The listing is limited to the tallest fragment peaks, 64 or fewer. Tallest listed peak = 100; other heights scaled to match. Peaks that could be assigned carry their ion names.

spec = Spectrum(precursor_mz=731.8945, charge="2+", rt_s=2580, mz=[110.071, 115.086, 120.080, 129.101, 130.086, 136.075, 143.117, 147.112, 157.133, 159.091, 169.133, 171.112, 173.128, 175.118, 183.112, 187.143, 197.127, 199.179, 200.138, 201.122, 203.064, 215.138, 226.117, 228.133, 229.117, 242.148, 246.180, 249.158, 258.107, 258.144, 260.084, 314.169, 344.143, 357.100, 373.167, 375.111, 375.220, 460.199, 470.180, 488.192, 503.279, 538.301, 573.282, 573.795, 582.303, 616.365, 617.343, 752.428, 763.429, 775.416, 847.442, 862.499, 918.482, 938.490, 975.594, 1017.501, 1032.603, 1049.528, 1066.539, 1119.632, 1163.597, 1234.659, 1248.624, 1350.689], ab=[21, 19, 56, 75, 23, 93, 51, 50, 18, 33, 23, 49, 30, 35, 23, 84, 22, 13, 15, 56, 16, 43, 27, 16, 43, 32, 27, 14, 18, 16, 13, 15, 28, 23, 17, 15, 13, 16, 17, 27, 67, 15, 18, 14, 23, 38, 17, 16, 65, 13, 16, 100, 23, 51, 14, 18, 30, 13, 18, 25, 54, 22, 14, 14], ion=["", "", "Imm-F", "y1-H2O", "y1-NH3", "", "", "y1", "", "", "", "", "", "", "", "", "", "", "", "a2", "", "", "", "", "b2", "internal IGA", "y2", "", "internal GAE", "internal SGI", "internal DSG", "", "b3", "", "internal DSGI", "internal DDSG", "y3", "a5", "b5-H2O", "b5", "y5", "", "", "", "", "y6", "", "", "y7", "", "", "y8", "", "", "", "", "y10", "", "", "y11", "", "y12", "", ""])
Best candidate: LDDSGIVFIGAEVK (prob. 0.99)
Modifications: none
Elemental formula: C66H107N15O22
Theoretical neutral mass: 1461.7715 Da
Precursor mass error: +2.0 ppm
Explained intensity: 46%

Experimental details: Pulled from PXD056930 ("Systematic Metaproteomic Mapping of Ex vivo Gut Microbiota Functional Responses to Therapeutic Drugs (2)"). Ex vivo fecal microbiota cultured with drugs; proteins trypsin-digested; label-free nanoLC-MS/MS on C18 tip column, 1 h gradient, Orbitrap Exploris 480, DDA top-15 HCD. Conditions of this sample: organism: human gut metagenome; material: feces (ex vivo cultured gut microbiota). Digestion protease: trypsin. Fragmentation was carried out by HCD, with Orbitrap Exploris 480 as the instrument.